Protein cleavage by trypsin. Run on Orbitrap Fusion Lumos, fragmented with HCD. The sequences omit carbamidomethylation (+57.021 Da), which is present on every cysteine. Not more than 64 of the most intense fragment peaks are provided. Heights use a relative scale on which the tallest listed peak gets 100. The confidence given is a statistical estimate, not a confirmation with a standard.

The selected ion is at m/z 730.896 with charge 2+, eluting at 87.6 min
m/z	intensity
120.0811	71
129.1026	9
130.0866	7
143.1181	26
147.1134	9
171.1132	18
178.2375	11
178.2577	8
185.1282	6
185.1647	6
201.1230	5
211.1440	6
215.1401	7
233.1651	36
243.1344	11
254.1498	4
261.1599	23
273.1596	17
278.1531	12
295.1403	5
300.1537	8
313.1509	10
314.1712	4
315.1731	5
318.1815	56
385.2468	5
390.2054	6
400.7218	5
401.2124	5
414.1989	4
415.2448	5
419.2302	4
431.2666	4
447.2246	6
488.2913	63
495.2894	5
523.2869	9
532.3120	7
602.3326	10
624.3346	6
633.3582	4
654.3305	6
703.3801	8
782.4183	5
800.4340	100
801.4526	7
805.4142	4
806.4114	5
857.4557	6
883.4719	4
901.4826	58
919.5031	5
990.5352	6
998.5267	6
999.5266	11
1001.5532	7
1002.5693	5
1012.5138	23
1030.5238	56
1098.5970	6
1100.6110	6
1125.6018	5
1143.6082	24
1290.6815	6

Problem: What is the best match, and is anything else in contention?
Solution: GIFLETPTNPLMK, 0.99

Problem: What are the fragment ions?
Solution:
ion	m/z
y1	147.11
y2	278.15
y4	488.29
y5	602.33
y6	703.38
y7	800.43
y7^2+	400.72
y8	901.48
y9	1030.52
y10	1143.61
y11	1290.68
b2	171.11
b3	318.18
b4	431.27
y1-H2O	129.10
y1-NH3	130.09
y7-H2O	782.42
y8-H2O	883.47
y9-H2O	1012.51
y10-H2O	1125.60
a2	143.12
int. PL	211.14
int. LE-CO	215.14
int. IF-CO	233.17
int. LE	243.13
int. IF	261.16
int. PTN-H2O	295.14
int. TPT	300.15
int. PTN	313.15
int. FLE	390.21
int. TPTN	414.20
int. PTNPL	523.29
int. PTNPLM	654.33
Imm-F	120.08

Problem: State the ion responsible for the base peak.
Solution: The annotation at m/z 800.4340 is y7, which stands for the last 7 residues (PTNPLMK), charge 1+.